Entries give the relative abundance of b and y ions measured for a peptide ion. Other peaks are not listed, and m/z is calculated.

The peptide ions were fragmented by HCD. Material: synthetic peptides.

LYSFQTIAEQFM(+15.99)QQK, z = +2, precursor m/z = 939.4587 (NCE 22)
1731.805=2% <b14>
1603.746=2% <b13>
1601.763=3% <y13>
1514.731=1% <y12>
1475.688=3% <b12>
1367.662=10% <y11>
1328.652=4% <b11>
1239.604=31% <y10>
1181.584=7% <b10>
1138.556=25% <y9>
1053.525=9% <b9>
1025.472=100% <y8>
954.435=42% <y7>
924.483=12% <b8>
882.917=5% <y14^2>
853.445=26% <b7>
825.392=25% <y6>
801.385=21% <y13^2>
757.869=12% <y12^2>
740.361=14% <b6>
697.334=23% <y5>
684.335=7% <y11^2>
639.314=16% <b5>
550.265=17% <y4>
511.255=3% <b4>
403.230=12% <y3>
364.187=8% <b3>
277.155=7% <b2>
275.171=7% <y2>
147.113=7% <y1>

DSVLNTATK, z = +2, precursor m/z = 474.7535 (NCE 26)
746.441=33% <y7>
647.372=100% <y6>
534.288=39% <y5>
420.245=6% <y4>
415.219=2% <b4>
373.724=10% <y7^2>
324.190=2% <y6^2>
319.198=3% <y3>
302.135=10% <b3>
248.160=5% <y2>
203.066=19% <b2>
147.113=3% <y1>

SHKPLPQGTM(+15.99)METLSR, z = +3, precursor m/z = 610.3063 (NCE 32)
1169.529=4% <y10>
1041.470=33% <y9>
984.449=11% <y8>
946.510=4% <b9>
883.401=24% <y7>
845.463=5% <b8>
802.910=25% <y14^2>
788.441=7% <b7>
736.366=55% <y6>
633.794=54% <y11^2>
605.325=40% <y5>
563.330=27% <b5>
547.277=5% <b10^2>
492.728=7% <y8^2>
476.283=33% <y4>
473.759=13% <b9^2>
450.246=8% <b4>
442.204=10% <y7^2>
394.724=16% <b7^2>
375.235=12% <y3>
353.193=24% <b3>
330.695=8% <b6^2>
262.151=10% <y2>
225.098=100% <b2>
175.119=15% <y1>

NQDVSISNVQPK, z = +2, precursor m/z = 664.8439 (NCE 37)
1086.579=19% <y10>
971.552=15% <y9>
872.484=54% <y8>
785.452=19% <y7>
672.367=50% <y6>
585.336=12% <y5>
544.236=3% <b5>
471.293=12% <y4>
457.204=7% <b4>
372.224=23% <y3>
358.136=90% <b3>
244.166=100% <y2>
243.109=92% <b2>
147.113=13% <y1>

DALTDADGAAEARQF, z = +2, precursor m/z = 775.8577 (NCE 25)
1364.644=4% <y13>
1257.571=15% <b13>
1251.560=72% <y12>
1150.512=79% <y11>
1101.469=2% <b12>
1035.485=56% <y10>
1030.432=6% <b11>
964.448=90% <y9>
901.390=11% <b10>
849.421=96% <y8>
830.353=22% <b9>
792.400=26% <y7>
759.316=9% <b8>
721.363=100% <y6>
702.294=15% <b7>
693.318=6% <b14^2>
682.826=25% <y13^2>
650.326=59% <y5>
629.289=4% <b13^2>
626.284=28% <y12^2>
587.267=29% <b6>
521.283=67% <y4>
518.246=2% <y10^2>
516.230=30% <b5>
450.246=40% <y3>
401.203=65% <b4>
300.155=82% <b3>
294.145=14% <y2>
187.071=56% <b2>
166.086=2% <y1>

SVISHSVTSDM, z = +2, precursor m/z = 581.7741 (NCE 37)
1013.490=11% <b10>
976.440=6% <y9>
898.463=3% <b9>
863.356=3% <y8>
811.431=6% <b8>
776.324=3% <y7>
710.383=12% <b7>
611.315=40% <b6>
524.283=30% <b5>
387.224=4% <b4>
352.117=4% <y3>
306.161=6% <b6^2>
300.192=5% <b3>
265.085=46% <y2>
187.108=43% <b2>
150.058=100% <y1>

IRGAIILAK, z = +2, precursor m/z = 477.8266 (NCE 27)
808.540=73% <b8>
737.503=84% <b7>
685.461=8% <y7>
624.419=86% <b6>
511.335=27% <b5>
444.318=6% <y4>
421.285=2% <y8^2>
404.774=5% <b8^2>
398.251=2% <b4>
369.255=19% <b7^2>
331.234=29% <y3>
312.713=15% <b6^2>
270.192=7% <b2>
218.150=100% <y2>
147.113=97% <y1>

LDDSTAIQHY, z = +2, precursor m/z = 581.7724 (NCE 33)
1049.453=29% <y9>
934.427=34% <y8>
819.400=15% <y7>
732.367=19% <y6>
631.320=25% <y5>
603.262=5% <b6>
560.283=17% <y4>
447.199=17% <y3>
431.177=5% <b4>
344.145=17% <b3>
319.140=100% <y2>
229.118=31% <b2>
182.081=43% <y1>